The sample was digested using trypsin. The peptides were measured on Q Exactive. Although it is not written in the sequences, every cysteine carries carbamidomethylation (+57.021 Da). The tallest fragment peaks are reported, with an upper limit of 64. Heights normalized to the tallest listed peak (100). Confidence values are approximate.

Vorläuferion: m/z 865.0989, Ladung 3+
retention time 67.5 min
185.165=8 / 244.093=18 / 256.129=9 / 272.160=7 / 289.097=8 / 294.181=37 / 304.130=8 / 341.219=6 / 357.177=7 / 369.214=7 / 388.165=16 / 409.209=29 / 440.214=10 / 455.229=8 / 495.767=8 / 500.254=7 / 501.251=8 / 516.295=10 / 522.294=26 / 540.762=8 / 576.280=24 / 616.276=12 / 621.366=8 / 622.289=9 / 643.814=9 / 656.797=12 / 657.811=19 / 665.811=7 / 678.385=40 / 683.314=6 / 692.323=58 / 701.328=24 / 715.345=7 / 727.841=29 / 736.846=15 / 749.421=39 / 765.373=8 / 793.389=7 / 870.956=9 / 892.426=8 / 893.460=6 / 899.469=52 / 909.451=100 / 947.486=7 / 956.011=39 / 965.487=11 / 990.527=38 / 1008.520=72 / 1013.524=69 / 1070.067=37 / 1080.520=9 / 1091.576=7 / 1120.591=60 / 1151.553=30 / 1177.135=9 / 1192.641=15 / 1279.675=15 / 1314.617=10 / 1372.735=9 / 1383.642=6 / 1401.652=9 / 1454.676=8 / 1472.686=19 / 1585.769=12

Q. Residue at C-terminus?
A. Lysine (K)

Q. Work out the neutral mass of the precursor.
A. 2592.275 Da, i.e. (m/z − 1.00728) × 3.

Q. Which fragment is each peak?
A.
256.13 b3
272.16 internal-SAL
289.10 internal-CAG
294.18 y2
341.22 a4
369.21 b4
388.17 internal-VCAG
409.21 y3
455.23 y8++
500.25 b5
522.29 y4
576.28 b12++
621.37 y5
657.81 b13++
678.39 y6
692.32 b14-H2O++
701.33 b14++
727.84 b15-H2O++
736.85 b15++
749.42 y7
765.37 b8
793.39 b16++
892.43 y8-NH3
909.45 y8
947.49 b10-H2O
965.49 b10
1008.52 y9
1151.55 b12
1192.64 y11
1279.68 y12
1314.62 b13
1383.64 b14-H2O
1401.65 b14
1454.68 b15-H2O
1472.69 b15
1585.77 b16

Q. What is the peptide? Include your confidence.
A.
1) APSLMAGHSLGEYSALVCAGVIDFK, 99%

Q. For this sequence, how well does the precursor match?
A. The calculated m/z is 865.0978, so the error is +1.2 ppm.

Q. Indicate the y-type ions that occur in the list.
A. y2, y3, y4, y5, y6, y7, y8, y9, y11 and y12.